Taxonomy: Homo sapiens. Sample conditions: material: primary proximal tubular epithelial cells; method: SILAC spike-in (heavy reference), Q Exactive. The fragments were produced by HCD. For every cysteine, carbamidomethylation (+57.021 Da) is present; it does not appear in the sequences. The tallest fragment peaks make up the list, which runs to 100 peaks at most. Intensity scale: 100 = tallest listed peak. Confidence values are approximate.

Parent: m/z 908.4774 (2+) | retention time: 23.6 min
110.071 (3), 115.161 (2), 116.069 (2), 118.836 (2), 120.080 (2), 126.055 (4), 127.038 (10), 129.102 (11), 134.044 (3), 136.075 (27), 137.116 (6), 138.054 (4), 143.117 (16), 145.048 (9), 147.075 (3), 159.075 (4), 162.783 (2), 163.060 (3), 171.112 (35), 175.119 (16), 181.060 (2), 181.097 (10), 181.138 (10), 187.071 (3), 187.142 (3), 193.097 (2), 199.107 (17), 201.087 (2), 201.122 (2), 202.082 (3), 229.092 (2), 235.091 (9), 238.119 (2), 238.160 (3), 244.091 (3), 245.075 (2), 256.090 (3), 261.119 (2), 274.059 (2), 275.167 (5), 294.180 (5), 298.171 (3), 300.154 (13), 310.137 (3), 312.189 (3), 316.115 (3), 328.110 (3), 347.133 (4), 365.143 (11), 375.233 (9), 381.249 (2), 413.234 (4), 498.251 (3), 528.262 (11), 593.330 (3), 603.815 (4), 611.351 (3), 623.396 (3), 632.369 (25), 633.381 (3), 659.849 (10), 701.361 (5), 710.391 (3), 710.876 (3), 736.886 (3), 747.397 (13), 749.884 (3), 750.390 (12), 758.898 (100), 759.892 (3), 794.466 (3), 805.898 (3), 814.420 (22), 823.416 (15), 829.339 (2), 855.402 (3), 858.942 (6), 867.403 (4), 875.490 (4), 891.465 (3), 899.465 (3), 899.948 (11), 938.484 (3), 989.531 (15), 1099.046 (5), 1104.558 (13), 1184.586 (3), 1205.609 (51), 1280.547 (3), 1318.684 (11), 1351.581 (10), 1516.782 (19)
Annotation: 175.119 -> y(1)+ +R; 375.233 -> y(3)+ +TV; 632.369 -> y(6)+ +GTV; 747.397 -> y(7)+ +D; 875.490 -> y(8)+ +K; 989.531 -> y(9)+ +N; 1104.558 -> y(10)+ +D; 1205.609 -> y(11)+ +T; 1318.684 -> y(12)+ +I; 659.849 -> y(12)++; 1516.782 -> y(14)+ +PT; 758.898 -> y(14)++; 823.416 -> y(15)++ +Q[Deamidated]; 858.942 -> y(16)++ +A; 171.112 -> b(2)+ +VA; 300.154 -> b(3)+ +Q[Deamidated]; 498.251 -> b(5)+ +PT; 1184.586 -> b(11)+; 701.361 -> y(13)-H2O++; 749.884 -> y(14)-H2O++; 750.390 -> y(14)-NH3++; 814.420 -> y(15)-H2O++; 593.330 -> b(6)-H2O+; 143.117 -> a(2)+; 899.465 -> parent-H2O++; 899.948 -> parent-NH3++; 159.075 -> int(GT); 181.097 -> int(PT-H2O); 199.107 -> int(PT); 201.087 -> int(AQ[Deamidated]); 201.122 -> int(TV); 294.180 -> int(PTI-H2O); 312.189 -> int(PTI); 413.234 -> int(PTIT); 528.262 -> int(PTITD)
Ranked matches: {"VAQ[Deamidated]PTITDNKDGTVTVR": 0.99}
Modifications: deamidation on Q3; Monoisotopic mass: 1814.9374 Da; Mass error: +1.6 ppm; Bonds covered: 12 of 16; Organism: Homo sapiens; Order not fixed by the main ion series: P4-T5, G12-V14, T15-V16